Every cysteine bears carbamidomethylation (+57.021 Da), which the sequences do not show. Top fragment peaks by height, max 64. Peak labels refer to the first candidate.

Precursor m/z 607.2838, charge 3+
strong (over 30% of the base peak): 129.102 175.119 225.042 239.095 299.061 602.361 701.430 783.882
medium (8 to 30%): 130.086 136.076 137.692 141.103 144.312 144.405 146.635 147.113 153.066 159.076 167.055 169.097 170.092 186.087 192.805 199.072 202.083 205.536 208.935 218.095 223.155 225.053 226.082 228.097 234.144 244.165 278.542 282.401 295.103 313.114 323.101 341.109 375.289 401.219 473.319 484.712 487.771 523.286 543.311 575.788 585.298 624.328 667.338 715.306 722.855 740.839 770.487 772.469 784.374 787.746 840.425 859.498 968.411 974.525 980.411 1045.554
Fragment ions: [(175.119, "y1 +R"), (473.319, "y4 +AVK"), (602.361, "y5 +E"), (701.430, "y6 +V"), (772.469, "y7 +A"), (859.498, "y8 +S"), (974.525, "y9 +D"), (487.771, "y9 2+"), (1045.554, "y10 +A"), (523.286, "y10 2+"), (667.338, "y13 2+ +SSN"), (722.855, "y14-NH3 2+"), (226.082, "b2-H2O"), (341.109, "b3-H2O")]
Candidates, best first:
* ENDQSSNADSAVEAVKR | 99%
Mods: none; Mass error: -2.6 ppm; Backbone bonds with an ion: 9 of 16; Source protein: La ribonucleoprotein 1B (larp1b, A0A671XEP1); Position in protein: 72-88

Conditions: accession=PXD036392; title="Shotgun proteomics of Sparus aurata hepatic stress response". The sample analysed here came from Sparus aurata. Sample details: material: liver; trial: overcrowding; time: 54 days. Digestion: trypsin. The mass spectrometer was Q Exactive.